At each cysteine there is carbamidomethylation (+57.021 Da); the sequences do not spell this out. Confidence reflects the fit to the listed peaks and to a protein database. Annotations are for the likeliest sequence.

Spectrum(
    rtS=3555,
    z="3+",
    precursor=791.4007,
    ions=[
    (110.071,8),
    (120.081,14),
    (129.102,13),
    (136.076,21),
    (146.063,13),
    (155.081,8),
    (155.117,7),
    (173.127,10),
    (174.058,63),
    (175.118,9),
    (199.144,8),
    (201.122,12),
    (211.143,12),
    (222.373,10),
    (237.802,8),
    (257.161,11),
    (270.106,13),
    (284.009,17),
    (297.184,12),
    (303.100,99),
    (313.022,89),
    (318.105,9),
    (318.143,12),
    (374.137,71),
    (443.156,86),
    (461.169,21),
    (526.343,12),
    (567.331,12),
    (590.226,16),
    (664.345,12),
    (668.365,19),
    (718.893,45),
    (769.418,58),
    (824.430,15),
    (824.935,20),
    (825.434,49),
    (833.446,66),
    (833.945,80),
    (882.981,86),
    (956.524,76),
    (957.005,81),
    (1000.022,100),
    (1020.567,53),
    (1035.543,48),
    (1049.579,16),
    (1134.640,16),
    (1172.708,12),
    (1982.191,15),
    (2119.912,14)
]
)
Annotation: 175.12 = y(1) +R, 1020.57 = y(10), 567.33 = y(11)²⁺ +L, 668.37 = y(13)²⁺ +MA, 718.89 = y(14)²⁺ +T, 769.42 = y(15)²⁺ +T, 833.45 = y(16)²⁺ +Q, 882.98 = y(17)²⁺ +V, 956.52 = y(18)²⁺ +F, 1000.02 = y(19)²⁺ +S, 1035.54 = y(20)²⁺ +A, 174.06 = b(1) +(+42.01)-M, 303.10 = b(2) +E, 374.14 = b(3) +A, 461.17 = b(4) +S, 824.94 = y(16)-NH3²⁺, 443.16 = b(4)-H2O, 590.23 = b(5)-H2O, 146.06 = a(1), 173.13 = int(LS-CO), 201.12 = int(LS), 120.08 = imm F, 833.95 = y(16)²⁺ M+1
Match: (+42.01)-MEASFVQTTMALGLSSKKASSR - 0.99
Modified residues: acetylation on the N-terminus; Monoisotopic mass: 2371.1876 Da; Bonds covered: 12 of 21; Measured neutral mass: 2371.180 Da

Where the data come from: Source organism: Homo sapiens. The proteins underwent trypsin digestion. Frag. method: HCD.